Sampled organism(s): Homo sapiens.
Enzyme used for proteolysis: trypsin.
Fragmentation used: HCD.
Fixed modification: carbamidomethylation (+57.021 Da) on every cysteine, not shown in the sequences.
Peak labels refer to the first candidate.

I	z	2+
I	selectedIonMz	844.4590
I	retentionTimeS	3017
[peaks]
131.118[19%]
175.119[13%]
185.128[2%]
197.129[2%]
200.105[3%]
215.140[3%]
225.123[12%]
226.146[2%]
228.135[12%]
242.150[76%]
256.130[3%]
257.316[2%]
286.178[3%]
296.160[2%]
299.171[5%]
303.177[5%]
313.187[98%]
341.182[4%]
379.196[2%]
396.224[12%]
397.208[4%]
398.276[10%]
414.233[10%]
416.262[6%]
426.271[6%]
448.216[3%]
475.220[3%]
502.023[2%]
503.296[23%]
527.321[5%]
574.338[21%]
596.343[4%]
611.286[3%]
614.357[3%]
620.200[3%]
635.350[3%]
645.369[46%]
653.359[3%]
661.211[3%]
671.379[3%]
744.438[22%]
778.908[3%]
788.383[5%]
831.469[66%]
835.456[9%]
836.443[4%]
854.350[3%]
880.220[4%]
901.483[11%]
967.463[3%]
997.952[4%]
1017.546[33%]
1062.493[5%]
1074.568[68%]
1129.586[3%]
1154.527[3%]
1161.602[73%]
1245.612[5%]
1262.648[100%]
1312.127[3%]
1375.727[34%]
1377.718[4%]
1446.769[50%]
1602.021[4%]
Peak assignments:
mz,ion
175.119,y1
185.128,int AL
197.129,int LT-H2O
200.105,int QA
215.140,int LT
225.123,b2-NH3
242.150,b2
286.178,int ALT
296.160,b3-NH3
303.177,y2
313.187,b3
398.276,a4
414.233,int QALT
416.262,y3
426.271,b4
503.296,y4
527.321,b5
596.343,b6-H2O
614.357,b6
645.369,y6
653.359,b7-H2O
671.379,b7
744.438,y7
778.908,y15-H2O^2
831.469,y8
835.456,precursor-H2O^2
1017.546,y9
1074.568,y10
1161.602,y11
1245.612,y12-NH3
1262.648,y12
1375.727,y13
1446.769,y14
Candidates, best first:
* LQALTSGWSVAASLQR: 99%
Precursor error: -1.1 ppm
Explained intensity: 83%
Backbone bonds with an ion: 13 of 15
Protein: Fanconi anemia group A protein (FANCA, O15360)
Residues: 1056-1071
Residues the ladder does not order: L1-Q2